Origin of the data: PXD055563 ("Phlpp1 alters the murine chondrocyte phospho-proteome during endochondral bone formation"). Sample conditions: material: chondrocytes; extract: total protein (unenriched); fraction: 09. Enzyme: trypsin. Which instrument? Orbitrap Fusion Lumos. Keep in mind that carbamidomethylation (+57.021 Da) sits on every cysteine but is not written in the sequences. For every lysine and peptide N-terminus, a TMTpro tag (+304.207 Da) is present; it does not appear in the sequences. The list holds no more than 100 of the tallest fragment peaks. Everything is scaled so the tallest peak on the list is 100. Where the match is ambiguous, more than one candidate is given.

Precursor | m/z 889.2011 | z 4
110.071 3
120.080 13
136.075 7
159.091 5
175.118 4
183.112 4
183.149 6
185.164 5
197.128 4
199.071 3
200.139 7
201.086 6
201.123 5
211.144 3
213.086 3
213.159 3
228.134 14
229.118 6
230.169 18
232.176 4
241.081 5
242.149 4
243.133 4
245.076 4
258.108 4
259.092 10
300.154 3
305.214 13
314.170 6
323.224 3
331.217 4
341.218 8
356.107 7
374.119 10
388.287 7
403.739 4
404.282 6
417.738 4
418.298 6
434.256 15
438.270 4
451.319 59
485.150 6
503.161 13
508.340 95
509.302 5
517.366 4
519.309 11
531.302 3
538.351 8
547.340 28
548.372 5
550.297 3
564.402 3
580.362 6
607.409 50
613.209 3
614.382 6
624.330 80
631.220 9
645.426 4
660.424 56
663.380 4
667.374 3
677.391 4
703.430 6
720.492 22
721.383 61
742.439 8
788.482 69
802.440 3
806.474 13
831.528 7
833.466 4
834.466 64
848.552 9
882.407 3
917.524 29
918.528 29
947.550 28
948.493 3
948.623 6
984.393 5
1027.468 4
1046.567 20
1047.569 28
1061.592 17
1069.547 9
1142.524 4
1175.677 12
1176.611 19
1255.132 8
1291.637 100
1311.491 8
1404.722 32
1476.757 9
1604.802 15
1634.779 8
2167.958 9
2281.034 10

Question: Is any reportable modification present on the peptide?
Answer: No modification to report.

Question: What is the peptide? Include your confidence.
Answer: GFDPLLNLVLDGTMEYMRDPDDQYK
Probability correct: 99%

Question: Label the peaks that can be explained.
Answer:
451.319,y1
614.382,y2
742.439,y3
1069.547,y6
1634.779,y10
882.407,y11++
2167.958,y15
2281.034,y16
509.302,b2
624.330,b3
721.383,b4
834.466,b5
947.550,b6
1061.592,b7
1291.637,b20++
1176.611,b18-H2O++
806.474,a5
341.218,internal-LLN
438.270,internal-PLLN
120.080,imm(F)
136.075,imm(Y)
305.214,cleaved tag

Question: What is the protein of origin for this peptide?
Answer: U6 snRNA-associated Sm-like protein LSm7 (Lsm7, Q9CQQ8), residues 39 to 63.